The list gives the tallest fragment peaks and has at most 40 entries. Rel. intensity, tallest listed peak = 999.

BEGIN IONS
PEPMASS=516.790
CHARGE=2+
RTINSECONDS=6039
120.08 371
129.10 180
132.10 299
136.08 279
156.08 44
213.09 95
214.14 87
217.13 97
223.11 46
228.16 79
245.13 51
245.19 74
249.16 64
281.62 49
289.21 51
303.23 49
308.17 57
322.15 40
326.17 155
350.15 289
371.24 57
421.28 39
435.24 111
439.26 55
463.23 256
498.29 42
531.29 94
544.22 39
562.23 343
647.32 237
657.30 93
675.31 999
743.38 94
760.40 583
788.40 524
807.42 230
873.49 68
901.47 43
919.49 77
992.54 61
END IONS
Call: IPDHPDLLL (prob. 0.99)
PTMs: none
Cleavages seen: 6 of 8
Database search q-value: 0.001
Source protein: Protein furry homolog-like (FRYL, O94915)
Position in protein: 2518-2526
Neutral mass: 1031.565 Da
Order not fixed by the main ion series: P2-D3, P5-D6
Fragment ions: y1 = 132.10, y2 = 245.19, b3 = 326.17, PDH internal = 350.15, a4 = 435.24, PDLL internal = 439.26, b4 = 463.23, PDHPD internal = 562.23, a6 = 647.32, b6-H2O = 657.30, b6 = 675.31, a7 = 760.40, b7 = 788.40, a8 = 873.49, b8 = 901.47, y8 = 919.49

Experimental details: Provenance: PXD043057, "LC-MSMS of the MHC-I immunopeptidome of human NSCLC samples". The biological source of the sample is Homo sapiens. Sample conditions: material: lung tumor tissue; clinical group: non-small cell lung carcinoma; extract: MHC class I immunoprecipitation (W6/32), eluted peptides. The analysis was done without digesting the sample with a protease. Instrument | orbitrap.